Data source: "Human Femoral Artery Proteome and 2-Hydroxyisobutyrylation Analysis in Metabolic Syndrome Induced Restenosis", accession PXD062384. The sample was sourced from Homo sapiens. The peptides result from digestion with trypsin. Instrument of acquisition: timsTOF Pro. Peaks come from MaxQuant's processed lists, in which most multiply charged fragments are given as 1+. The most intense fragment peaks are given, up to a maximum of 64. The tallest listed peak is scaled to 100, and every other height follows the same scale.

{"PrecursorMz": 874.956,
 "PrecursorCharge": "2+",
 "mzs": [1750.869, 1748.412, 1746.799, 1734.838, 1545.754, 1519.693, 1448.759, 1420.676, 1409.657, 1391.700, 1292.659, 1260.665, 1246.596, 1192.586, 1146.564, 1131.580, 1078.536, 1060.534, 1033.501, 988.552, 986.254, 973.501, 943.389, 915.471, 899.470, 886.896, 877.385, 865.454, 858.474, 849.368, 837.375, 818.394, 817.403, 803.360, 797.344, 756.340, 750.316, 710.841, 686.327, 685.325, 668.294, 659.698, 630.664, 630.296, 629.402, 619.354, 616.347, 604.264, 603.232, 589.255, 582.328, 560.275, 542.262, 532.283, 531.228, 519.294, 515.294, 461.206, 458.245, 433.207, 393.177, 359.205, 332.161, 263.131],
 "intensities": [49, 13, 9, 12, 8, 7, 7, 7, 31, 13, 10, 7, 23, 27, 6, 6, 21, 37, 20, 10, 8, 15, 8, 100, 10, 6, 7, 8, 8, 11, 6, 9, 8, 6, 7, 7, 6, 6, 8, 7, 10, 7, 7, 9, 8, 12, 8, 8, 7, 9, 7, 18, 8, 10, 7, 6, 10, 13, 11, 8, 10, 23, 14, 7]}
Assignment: LLIYDASN(deam)LETGVPSR
Reliability: 99%
Explained intensity: 20%
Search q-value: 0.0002
Protein match: Immunoglobulin kappa variable 1-33 (IGKV1-33, P01594)
Fragment ions: 359.205: y3+ | 515.294: y5+ | 616.347: y6+ | 858.474: y8+ | 973.501: y9+ | 1060.534: y10+ | 1131.580: y11+ | 1246.596: y12+ | 1409.657: y13+